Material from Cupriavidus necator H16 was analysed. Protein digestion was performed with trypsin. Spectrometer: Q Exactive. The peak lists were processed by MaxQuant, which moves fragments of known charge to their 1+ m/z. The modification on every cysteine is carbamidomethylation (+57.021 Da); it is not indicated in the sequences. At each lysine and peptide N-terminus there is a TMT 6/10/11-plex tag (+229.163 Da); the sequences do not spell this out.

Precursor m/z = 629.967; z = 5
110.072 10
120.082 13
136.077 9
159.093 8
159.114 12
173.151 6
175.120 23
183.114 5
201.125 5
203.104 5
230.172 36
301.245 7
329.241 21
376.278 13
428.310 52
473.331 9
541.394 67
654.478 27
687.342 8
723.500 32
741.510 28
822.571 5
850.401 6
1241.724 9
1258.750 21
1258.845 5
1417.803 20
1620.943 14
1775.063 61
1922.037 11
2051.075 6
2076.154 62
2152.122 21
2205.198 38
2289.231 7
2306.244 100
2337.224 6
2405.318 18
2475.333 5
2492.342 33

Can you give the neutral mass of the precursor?
The expression (m/z − 1.00728) × 5 evaluates to 3144.799 Da.

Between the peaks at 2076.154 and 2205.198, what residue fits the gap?
Gap of 129.044 observed, consistent with residue mass 129.043 for glutamate (E).

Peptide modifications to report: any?
No, none.

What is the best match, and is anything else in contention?
VVILSVTEGEDKPLKYPHMFR
Probability: 99%

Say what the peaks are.
110.07 -> imm H | 120.08 -> imm F | 136.08 -> imm Y | 175.12 -> y1 | 183.11 -> LS-18 internal | 201.13 -> LS internal | 230.17 -> tag ion | 301.25 -> a1 | 329.24 -> b1 | 428.31 -> b2 | 541.39 -> b3 | 654.48 -> b4 | 687.34 -> y5 | 723.50 -> b5-18 | 741.51 -> b5 | 822.57 -> b6-18 | 850.40 -> y6 | 1417.80 -> y9 | 1775.06 -> y10 | 2076.15 -> y13 | 2205.20 -> y14 | 2289.23 -> y15-17 | 2306.24 -> y15 | 2405.32 -> y16 | 2475.33 -> y17-17 | 2492.34 -> y17

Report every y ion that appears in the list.
y1, y5, y6, y9, y10, y13, y14, y15, y16 and y17.

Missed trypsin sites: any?
The missed-cleavage count is 1, with no cut after K15.

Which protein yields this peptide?
Hydrogenase maturation factor HypB (hypB3, Q7WXP0), residues 247 to 267.